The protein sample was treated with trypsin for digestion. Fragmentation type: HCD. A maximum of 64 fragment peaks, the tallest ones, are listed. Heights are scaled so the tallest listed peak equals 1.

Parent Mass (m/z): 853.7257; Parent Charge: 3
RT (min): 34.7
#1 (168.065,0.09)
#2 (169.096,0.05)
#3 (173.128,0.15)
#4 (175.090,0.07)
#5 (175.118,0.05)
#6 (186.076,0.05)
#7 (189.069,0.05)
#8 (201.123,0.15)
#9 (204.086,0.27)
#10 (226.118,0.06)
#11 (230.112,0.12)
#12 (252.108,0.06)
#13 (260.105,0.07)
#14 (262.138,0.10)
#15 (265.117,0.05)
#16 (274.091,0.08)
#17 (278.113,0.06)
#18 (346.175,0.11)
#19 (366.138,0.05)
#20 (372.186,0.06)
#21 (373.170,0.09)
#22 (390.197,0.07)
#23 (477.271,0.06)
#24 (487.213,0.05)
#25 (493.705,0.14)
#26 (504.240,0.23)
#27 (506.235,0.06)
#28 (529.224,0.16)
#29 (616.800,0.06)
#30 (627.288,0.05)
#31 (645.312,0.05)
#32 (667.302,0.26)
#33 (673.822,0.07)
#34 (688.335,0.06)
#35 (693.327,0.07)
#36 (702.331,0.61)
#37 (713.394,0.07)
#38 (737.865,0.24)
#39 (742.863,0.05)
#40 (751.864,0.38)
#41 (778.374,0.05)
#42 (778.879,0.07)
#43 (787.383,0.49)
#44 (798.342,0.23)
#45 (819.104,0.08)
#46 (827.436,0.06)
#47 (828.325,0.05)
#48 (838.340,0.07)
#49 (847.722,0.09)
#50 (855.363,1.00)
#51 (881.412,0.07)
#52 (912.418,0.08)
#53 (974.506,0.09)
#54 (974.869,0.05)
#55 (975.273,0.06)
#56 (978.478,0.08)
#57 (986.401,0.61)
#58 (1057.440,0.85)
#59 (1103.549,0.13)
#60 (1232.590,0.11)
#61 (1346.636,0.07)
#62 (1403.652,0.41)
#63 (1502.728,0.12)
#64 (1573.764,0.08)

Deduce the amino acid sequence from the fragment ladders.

Precursor neutral mass is 2558.155 Da (m/z 853.7257, charge state 3+).

y ladder from the C-terminus, baseline water + proton = 19.018:
y2 262.138: +243.120 = possibly D + K, or G + W, or R + S (order not shown)
y3 390.197: +128.059 = Q
y4 504.240: +114.043 = N
y5 667.302: +163.062 = Y
y6 798.342: +131.040 = M
y7 855.363: +57.021 = G
y8 986.401: +131.038 = M
y9 1057.440: +71.039 = A
Whole peptide (MH+) minus the last y ion: 1501.72 = unidentified residues

b-ion ladder, read starting at the N-terminus, from a single proton (1.007):
b2 201.123: +200.116 = possibly L/I + S, or T + V (order not shown)
b4 477.271: +276.148 = possibly L/I + Y (order not shown)
b6 713.394: +236.123 = possibly H + V (order not shown)
b7 827.436: +114.042 = N
b8 974.506: +147.070 = F
b9 1103.549: +129.043 = E
b10 1232.590: +129.041 = E
b? 1346.636: +114.046 = possibly N, or G + G
b? 1403.652: +57.016 = G
b? 1502.728: +99.076 = V
b? 1573.764: +71.036 = A

These steps get as far as [gap 200.116][gap 276.148][gap 236.123]NFEE[gap 114.046]GVAMGMYNQ[gap 243.120], leaving the gaps open.

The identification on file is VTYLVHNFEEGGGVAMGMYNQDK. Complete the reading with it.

200.116: VT, 200.116 by calculation
276.148: YL, 276.147 by calculation
236.123: VH, 236.127 by calculation
114.046: GG, 114.043 by calculation
243.120: DK, 243.122 by calculation
Its calculated mass is 2558.157 Da, and the precursor gives 2558.155.

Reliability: 0.99
Fragment ions: 855.363 = y7 | 1057.440 = y9 | 702.331 = b13++ | 986.401 = y8 | 787.383 = b15++ | 1403.652 = b13 | 751.864 = b14++ | 667.302 = y5 | 504.240 = y4 | 798.342 = y6 | 529.224 = y9++ | 201.123 = b2 | 173.128 = a2 | 493.705 = y8++ | 1103.549 = b9 | 1502.728 = b14 | 346.175 = b3-H2O | 1232.590 = b10 | 262.138 = y2 | 373.170 = y3-NH3 | 974.506 = b8 | 847.722 = prec-H2O+++ | 1573.764 = b15 | 260.105 = internal AMG | 778.879 = b15-H2O++ 13C | 1346.636 = b12 | 390.197 = y3 | 693.327 = b13-H2O++ | 838.340 = y7-NH3 | 713.394 = b6 | 673.822 = b12++ | 881.412 = b17++ | 252.108 = internal HN | 477.271 = b4 | 616.800 = b10++ | 827.436 = b7 | 278.113 = internal YN | 372.186 = y3-H2O | 645.312 = b11++ | 189.069 = internal MG | 487.213 = y4-NH3 | 742.863 = b14-H2O++ | 265.117 = internal TY | 778.374 = b15-H2O++